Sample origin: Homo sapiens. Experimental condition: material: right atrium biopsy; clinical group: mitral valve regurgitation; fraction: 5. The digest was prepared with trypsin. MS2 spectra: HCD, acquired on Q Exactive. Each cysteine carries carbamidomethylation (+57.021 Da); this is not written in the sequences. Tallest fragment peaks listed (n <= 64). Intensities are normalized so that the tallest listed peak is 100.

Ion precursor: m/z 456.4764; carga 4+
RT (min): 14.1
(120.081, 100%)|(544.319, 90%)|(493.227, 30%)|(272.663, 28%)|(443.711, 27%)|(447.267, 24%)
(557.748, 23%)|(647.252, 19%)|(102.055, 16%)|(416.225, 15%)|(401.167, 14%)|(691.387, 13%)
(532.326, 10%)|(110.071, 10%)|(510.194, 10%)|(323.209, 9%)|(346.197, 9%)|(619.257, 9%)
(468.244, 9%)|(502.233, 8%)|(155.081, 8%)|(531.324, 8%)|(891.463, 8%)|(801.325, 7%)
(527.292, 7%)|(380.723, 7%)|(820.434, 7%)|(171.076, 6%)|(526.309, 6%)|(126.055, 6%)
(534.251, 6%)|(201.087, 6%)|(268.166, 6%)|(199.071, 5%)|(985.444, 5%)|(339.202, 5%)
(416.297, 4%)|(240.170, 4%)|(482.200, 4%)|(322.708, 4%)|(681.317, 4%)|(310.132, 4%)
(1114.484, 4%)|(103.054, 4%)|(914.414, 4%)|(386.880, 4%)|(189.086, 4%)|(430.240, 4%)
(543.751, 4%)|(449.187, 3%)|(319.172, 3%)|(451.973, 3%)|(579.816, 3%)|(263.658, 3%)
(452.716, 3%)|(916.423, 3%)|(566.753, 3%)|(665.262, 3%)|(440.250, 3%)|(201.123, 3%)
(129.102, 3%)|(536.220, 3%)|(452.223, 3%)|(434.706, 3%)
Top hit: ESSSHHPGIAEFPSRGK
How sure: 0.90
Elemental formula: C78H119N25O26
Theoretical neutral mass: 1821.8758 Da
Error: +0.4 ppm
Intensity explained: 77%
Bond coverage: 6 of 16
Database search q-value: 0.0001
From protein: Fibrinogen alpha chain (FGA, P02671)
Protein positions: 559-575
Measured neutral mass: 1821.876 Da
Labelled peaks:
(120.081, 100%) [immonium F]|(544.319, 90%) [y5]|(493.227, 30%) [b10-H2O 2+]|(272.663, 28%) [y5 2+]|(443.711, 27%) [?]|(447.267, 24%) [y4]
(557.748, 23%) [b11-H2O 2+]|(647.252, 19%) [b6-H2O]|(102.055, 16%) [a1]|(416.225, 15%) [?]|(401.167, 14%) [b8-H2O 2+]|(691.387, 13%) [y6]
(532.326, 10%) [?]|(110.071, 10%) [immonium H]|(510.194, 10%) [b5-H2O]|(323.209, 9%) [?]|(346.197, 9%) [y6 2+]|(619.257, 9%) [?]
(468.244, 9%) [PGIAE internal]|(502.233, 8%) [b10 2+]|(155.081, 8%) [PG internal]|(531.324, 8%) [?]|(891.463, 8%) [y8]|(801.325, 7%) [b8-H2O]
(527.292, 7%) [y5-NH3]|(380.723, 7%) [?]|(820.434, 7%) [y7]|(171.076, 6%) [?]|(526.309, 6%) [y5-H2O]|(126.055, 6%) [?]
(534.251, 6%) [?]|(201.087, 6%) [AE internal]|(268.166, 6%) [PGI internal]|(199.071, 5%) [b2-H2O]|(985.444, 5%) [b10-H2O]|(339.202, 5%) [PGIA internal]
(416.297, 4%) [?]|(240.170, 4%) [?]|(482.200, 4%) [?]|(322.708, 4%) [?]|(681.317, 4%) [?]|(310.132, 4%) [?]
(1114.484, 4%) [b11-H2O]|(103.054, 4%) [?]|(914.414, 4%) [b9-H2O]|(386.880, 4%) [y11 3+]|(189.086, 4%) [a2]|(430.240, 4%) [y4-NH3]
(543.751, 4%) [?]|(449.187, 3%) [SSHH internal]|(319.172, 3%) [?]|(451.973, 3%) [p-H2O 4+]|(579.816, 3%) [y11 2+]|(263.658, 3%) [y5-H2O 2+]
(452.716, 3%) [?]|(916.423, 3%) [?]|(566.753, 3%) [b11 2+]|(665.262, 3%) [b6]|(440.250, 3%) [?]|(201.123, 3%) [?]
(129.102, 3%) [y1-H2O]|(536.220, 3%) [?]|(452.223, 3%) [p-NH3 4+]|(434.706, 3%) [?]